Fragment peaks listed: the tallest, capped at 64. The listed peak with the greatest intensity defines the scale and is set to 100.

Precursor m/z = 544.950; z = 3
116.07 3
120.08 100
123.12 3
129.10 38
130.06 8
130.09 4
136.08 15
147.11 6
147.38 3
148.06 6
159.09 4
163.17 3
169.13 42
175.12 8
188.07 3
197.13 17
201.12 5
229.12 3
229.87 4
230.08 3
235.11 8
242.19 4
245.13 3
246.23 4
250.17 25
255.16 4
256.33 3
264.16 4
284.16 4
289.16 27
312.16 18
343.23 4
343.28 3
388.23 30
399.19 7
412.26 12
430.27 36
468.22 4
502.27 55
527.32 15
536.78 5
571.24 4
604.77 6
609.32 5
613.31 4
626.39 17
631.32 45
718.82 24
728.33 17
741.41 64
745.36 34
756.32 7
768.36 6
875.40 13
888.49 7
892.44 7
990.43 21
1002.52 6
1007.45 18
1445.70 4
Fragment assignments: 175.12 is y1, 289.16 is y2, 388.23 is y3, 502.27 is y4, 631.32 is y5, 745.36 is y6, 892.44 is y7, 1007.45 is y8, 242.19 is b2, 343.23 is b3, 430.27 is b4, 527.32 is b5, 264.16 is b5 2+, 626.39 is b6, 741.41 is b7, 888.49 is b8, 1002.52 is b9, 613.31 is y5-H2O, 728.33 is y6-NH3, 875.40 is y7-NH3, 990.43 is y8-NH3, 412.26 is b4-H2O, 255.16 is b5-H2O 2+, 169.13 is internal PV-CO, 197.13 is internal PV, 284.16 is internal SPV, 312.16 is internal PVD, 399.19 is internal SPVD, 120.08 is Imm-F
Putative peptide: KLTSPVDFNENVNR (very strong, 99%)
Mods: none | Chemical formula: C70H113N21O24

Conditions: Sample details: organism: Tityus metuendus; material: crude soluble venom; extract: multi-enzymatic limited digestion (trypsin, Glu-C, chymotrypsin); method: nanoLC-MS/MS, Q Exactive Plus, positive mode, DDA Top12. Tandem mass spectra were obtained by HCD.